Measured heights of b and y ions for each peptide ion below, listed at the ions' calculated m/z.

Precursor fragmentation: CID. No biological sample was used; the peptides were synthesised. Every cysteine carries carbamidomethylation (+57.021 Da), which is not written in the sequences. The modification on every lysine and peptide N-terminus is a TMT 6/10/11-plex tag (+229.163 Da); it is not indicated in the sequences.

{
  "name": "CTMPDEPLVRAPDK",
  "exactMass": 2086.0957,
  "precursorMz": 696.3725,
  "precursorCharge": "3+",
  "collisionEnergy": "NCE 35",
  "x": [294.681, 376.276, 390.201, 408.250, 457.785, 491.303, 514.327, 562.853, 588.355, 622.289, 627.374, 659.393, 684.888, 714.862, 719.342, 733.414, 750.381, 798.907, 815.494, 834.369, 849.458, 856.421, 963.411, 1124.699, 1173.548, 1465.821],
  "rel": [0.01, 0.46, 0.08, 0.02, 0.04, 0.10, 0.01, 0.82, 0.18, 0.20, 1.00, 0.15, 0.04, 0.10, 0.04, 0.21, 0.07, 0.09, 0.01, 0.98, 0.09, 0.49, 0.32, 0.01, 0.02, 0.01],
  "assignment": ["y3++", "y1", "b1", "y5++", "y6++", "y2", "y7++", "y8++", "y3", "b3", "y9++", "y4", "y10++", "b10++", "b4", "y11++", "b11++", "b12++", "y5", "b5", "y13++", "b13++", "b6", "y8", "b8", "y11"]
}